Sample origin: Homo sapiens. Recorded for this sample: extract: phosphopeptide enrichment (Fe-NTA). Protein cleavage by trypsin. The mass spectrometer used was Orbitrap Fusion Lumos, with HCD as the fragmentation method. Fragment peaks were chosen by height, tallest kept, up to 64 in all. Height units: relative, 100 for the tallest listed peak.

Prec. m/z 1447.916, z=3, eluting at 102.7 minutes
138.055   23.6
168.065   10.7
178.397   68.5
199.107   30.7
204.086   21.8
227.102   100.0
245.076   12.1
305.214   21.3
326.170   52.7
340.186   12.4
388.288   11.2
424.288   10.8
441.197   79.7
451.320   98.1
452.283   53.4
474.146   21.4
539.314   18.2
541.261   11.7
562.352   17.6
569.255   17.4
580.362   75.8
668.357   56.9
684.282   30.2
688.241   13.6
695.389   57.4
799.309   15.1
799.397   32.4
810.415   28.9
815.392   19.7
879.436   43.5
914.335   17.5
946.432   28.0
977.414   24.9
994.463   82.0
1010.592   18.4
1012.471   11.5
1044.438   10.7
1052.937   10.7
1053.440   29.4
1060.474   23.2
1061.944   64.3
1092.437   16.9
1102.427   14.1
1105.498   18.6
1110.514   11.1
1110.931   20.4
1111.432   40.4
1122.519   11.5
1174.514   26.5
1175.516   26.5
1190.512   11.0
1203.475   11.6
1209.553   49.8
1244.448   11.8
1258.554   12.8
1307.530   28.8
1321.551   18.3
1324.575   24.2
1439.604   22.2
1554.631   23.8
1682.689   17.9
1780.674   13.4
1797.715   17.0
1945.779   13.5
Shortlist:
1. [TMTpro]-FSEMM[Oxidation]NNM[Oxidation]GGDEDVDLPEVDGADDDSQDS[Phospho]DDEK[TMTpro] (55%)
2. [TMTpro]-FSEM[Oxidation]MNNM[Oxidation]GGDEDVDLPEVDGADDDSQDS[Phospho]DDEK[TMTpro] (45%)
Same sequence; the site is what is uncertain.
Source protein: Prostaglandin E synthase 3 (PTGES3, Q15185)
Location: 123-155
Species: Homo sapiens
Fragment matches (first sequence): 451.320 [y(1)], 580.362 [y(2)], 695.389 [y(3)], 810.415 [y(4)], 977.414 [y(5)], 1092.437 [y(6)], 1307.530 [y(8)], 1780.674 [y(13)], 1110.931 [y(17)++], 452.283 [b(1)], 539.314 [b(2)], 668.357 [b(3)], 799.397 [b(4)], 946.432 [b(5)], 1060.474 [b(6)], 1174.514 [b(7)], 1321.551 [b(8)], 562.352 [y(2)-H2O], 879.436 [y(5)-H3PO4], 994.463 [y(6)-H3PO4], 1122.519 [y(7)-H3PO4], 1203.475 [y(7)-NH3], 1209.553 [y(8)-H3PO4], 1324.575 [y(9)-H3PO4], 1439.604 [y(10)-H3PO4], 1554.631 [y(11)-H3PO4], 1682.689 [y(13)-H3PO4], 1797.715 [y(14)-H3PO4], 1061.944 [y(17)-H3PO4++], 1102.427 [y(17)-NH3++], 1110.514 [b(7)-CH4SO], 424.288 [a(1)], 199.107 [int. PE-CO], 227.102 [int. PE], 245.076 [int. DE], 326.170 [int. DLP], 340.186 [int. LPE], 441.197 [int. PEVD], 569.255 [int. PEVDGA], 305.214 [whole tag], 1111.432 [y(17)++ M+1], 1175.516 [b(7) M+1]